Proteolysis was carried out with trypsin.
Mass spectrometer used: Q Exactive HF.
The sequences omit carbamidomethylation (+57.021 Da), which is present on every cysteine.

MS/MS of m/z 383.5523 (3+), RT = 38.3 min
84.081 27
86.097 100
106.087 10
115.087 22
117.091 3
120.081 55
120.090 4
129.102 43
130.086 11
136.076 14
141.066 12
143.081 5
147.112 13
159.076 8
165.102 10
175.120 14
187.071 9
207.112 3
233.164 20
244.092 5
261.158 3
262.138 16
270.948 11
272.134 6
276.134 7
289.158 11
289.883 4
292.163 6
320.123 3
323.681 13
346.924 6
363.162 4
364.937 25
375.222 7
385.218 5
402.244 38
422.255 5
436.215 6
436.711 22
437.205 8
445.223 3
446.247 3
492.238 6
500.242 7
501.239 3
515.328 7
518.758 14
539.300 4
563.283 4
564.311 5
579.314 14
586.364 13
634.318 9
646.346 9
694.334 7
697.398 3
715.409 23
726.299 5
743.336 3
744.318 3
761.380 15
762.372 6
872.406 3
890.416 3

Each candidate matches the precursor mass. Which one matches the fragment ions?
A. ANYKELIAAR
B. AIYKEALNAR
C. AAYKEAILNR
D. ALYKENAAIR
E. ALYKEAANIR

Pick C, AAYKEAILNR.

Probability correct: 0.99
Fragment annotation:
- 84.081: imm(K-NH3)
- 86.097: imm(L/I)
- 115.087: a2
- 136.076: imm(Y)
- 143.081: b2
- 175.120: y1
- 272.134: y2-NH3
- 289.158: y2
- 385.218: y3-NH3
- 402.244: y3
- 422.255: y7++
- 515.328: y4
- 539.300: y9++
- 563.283: b5
- 586.364: y5
- 634.318: b6
- 697.398: y6-H2O
- 715.409: y6